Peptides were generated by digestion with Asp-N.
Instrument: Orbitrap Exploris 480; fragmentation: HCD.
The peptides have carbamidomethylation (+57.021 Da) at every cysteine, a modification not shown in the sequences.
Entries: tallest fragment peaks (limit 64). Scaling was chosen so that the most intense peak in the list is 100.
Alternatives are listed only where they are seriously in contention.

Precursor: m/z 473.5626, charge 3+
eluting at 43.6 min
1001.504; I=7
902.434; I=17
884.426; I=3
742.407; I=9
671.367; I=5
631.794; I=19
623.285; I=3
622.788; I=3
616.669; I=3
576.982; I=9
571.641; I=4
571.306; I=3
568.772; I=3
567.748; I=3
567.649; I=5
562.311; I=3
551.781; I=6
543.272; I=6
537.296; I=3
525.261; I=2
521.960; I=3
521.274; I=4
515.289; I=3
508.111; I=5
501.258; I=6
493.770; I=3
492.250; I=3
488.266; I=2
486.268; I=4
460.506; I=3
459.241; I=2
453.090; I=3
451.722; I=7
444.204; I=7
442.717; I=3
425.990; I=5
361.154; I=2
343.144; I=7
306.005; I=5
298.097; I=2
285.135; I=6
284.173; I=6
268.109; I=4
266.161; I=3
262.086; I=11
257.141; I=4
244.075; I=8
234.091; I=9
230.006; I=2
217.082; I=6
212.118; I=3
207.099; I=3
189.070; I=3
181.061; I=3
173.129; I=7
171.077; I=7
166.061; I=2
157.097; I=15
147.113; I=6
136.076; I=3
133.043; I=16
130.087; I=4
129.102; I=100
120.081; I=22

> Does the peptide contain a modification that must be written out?
Modifications to report: none.

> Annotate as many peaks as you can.
147.113 y1; 284.173 y2; 444.204 y3; 543.272 y4; 671.367 y5; 742.407 y6; 902.434 y7; 451.722 y7^2+; 1001.504 y8; 501.258 y8^2+; 551.781 y9^2+; 631.794 y10^2+; 157.097 b2; 130.087 y1-17; 266.161 y2-18; 525.261 y4-18; 622.788 y10-18^2+; 623.285 y10-17^2+; 129.102 a2; 234.091 int(CT-28); 244.075 int(CT-18); 262.086 int(CT); 298.097 int(CH); 343.144 int(VCT-18); 361.154 int(VCT); 459.241 int(VCAK); 133.043 Imm-C(cam)

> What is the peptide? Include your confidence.
#1 GVCTVCAKVCHK - 0.99